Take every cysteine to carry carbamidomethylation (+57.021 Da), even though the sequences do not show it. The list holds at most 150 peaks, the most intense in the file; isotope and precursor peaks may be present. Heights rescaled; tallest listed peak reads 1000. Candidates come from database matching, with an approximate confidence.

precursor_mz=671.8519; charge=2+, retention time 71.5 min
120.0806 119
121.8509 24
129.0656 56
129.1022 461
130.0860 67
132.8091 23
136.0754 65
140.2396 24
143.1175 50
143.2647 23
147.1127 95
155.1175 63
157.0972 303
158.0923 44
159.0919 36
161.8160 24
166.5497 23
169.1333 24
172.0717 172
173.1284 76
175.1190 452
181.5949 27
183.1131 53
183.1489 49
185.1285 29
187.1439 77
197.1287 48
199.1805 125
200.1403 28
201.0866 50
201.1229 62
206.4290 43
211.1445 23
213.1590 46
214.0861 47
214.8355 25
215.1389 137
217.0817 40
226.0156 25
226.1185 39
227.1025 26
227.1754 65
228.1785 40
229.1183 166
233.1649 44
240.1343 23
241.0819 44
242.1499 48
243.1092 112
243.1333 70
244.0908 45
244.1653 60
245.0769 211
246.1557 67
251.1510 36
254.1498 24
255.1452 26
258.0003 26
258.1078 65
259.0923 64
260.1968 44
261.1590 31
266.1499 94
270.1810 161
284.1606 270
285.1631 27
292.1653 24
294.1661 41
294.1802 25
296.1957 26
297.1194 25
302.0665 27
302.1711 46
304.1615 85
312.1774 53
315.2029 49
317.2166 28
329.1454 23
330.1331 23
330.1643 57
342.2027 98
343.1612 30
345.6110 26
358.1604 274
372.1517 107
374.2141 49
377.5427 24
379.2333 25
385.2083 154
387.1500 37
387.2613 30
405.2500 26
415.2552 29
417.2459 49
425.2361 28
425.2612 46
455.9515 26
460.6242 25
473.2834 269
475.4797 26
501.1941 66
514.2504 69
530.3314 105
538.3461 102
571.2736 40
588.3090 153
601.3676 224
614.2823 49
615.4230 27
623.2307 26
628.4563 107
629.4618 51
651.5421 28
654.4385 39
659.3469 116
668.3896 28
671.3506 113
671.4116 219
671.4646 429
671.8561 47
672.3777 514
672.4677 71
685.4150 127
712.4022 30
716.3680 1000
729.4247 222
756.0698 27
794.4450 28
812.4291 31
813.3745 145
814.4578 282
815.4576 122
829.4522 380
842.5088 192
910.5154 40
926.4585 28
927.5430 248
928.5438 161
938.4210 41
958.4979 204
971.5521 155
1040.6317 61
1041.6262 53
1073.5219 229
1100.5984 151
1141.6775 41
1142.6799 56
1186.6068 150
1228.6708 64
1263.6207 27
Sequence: [Carbamyl]-ILDEIGADVQAR (0.99)
Modified residues: carbamylation on the N-terminus; Calculated monoisotopic mass: 1341.6888 Da; Share of listed intensity explained: 34%; Backbone bonds with an ion: 11 of 11; Protein: Pyrroline-5-carboxylate reductase 2 (PYCR2, Q96C36); Residues: 78-89; Protein's organism: Homo sapiens; Measured neutral mass: 1341.689 Da; Stretches of unproven order: none
Assigned peaks:
| m/z | ion |
|---|---|
| 129.10 | a1 |
| 157.10 | b1 |
| 158.09 | y1-17 |
| 175.12 | y1 |
| 242.15 | int(IGA) |
| 244.09 | int(GAD) |
| 246.16 | y2 |
| 270.18 | b2 |
| 343.16 | int(DVQ) |
| 358.16 | int(LDE) |
| 374.21 | y3 |
| 385.21 | b3 |
| 473.28 | y4 |
| 514.25 | b4 |
| 588.31 | y5 |
| 659.35 | y6 |
| 671.86 | p^2 |
| 716.37 | y7 |
| 812.43 | y8-17 |
| 829.45 | y8 |
| 958.50 | y9 |
| 1073.52 | y10 |
| 1186.61 | y11 |

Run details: The sample originates from Homo sapiens. Sample conditions: clinical group: histologically normal; time: adult; material: CD4+ T cells; extract: basic reversed-phase peptide fractionation; method: basic reversed-phase fractionation, LTQ Orbitrap Elite; fraction: 04. The technique used to fragment the peptides was HCD.